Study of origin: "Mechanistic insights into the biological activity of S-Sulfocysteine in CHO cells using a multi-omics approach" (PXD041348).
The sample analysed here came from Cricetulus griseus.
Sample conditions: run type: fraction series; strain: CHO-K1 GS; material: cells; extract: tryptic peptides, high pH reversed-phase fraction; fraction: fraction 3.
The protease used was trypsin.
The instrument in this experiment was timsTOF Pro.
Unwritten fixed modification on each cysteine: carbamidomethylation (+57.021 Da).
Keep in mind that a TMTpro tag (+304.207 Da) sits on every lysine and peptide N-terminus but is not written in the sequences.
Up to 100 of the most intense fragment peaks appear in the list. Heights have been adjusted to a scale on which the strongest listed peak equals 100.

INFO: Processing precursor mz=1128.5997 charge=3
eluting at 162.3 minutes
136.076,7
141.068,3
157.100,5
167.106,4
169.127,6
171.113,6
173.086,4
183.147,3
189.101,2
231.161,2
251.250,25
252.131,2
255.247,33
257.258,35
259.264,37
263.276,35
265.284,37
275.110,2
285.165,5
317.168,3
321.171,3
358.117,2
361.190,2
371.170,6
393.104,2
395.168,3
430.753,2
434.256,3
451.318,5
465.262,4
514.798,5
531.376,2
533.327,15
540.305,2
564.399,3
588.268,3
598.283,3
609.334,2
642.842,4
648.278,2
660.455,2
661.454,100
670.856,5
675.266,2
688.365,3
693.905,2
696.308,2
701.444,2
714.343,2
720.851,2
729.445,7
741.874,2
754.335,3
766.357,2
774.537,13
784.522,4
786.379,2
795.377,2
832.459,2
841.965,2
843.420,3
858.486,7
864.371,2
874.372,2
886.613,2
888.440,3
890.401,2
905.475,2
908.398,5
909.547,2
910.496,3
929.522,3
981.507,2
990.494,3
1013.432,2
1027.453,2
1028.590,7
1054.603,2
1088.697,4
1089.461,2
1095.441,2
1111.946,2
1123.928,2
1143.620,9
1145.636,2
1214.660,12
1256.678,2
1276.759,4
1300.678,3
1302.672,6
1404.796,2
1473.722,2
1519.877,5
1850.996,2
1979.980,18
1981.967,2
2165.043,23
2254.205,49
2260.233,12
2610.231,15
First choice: EVPVEAVDASGCAINYQGMSNLLPLK
Conf.: almost certain, 99%
Modified residues: only the fixed ones | Elemental formula: C136[13C]14H245N33[15N]4O46S2 | Precursor mass error: +0.3 ppm | Bond coverage: 16 of 25 | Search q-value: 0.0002 | Observed mass: 3382.777 Da
Ions assigned: y1 at 451.32 | y2 at 564.40 | y3 at 661.45 | y4 at 774.54 | y7 at 1088.70 | y9 at 1276.76 | b1 at 434.26 | b2 at 533.33 | b4 at 729.45 | b5 at 858.49 | b6 at 929.52 | b7 at 1028.59 | b8 at 1143.62 | b9 at 1214.66 | b16 at 1979.98 | b18 at 2165.04 | b22 at 2610.23 | y10-H2O++ at 693.91 | y12-H2O++ at 832.46 | immonium Y at 136.08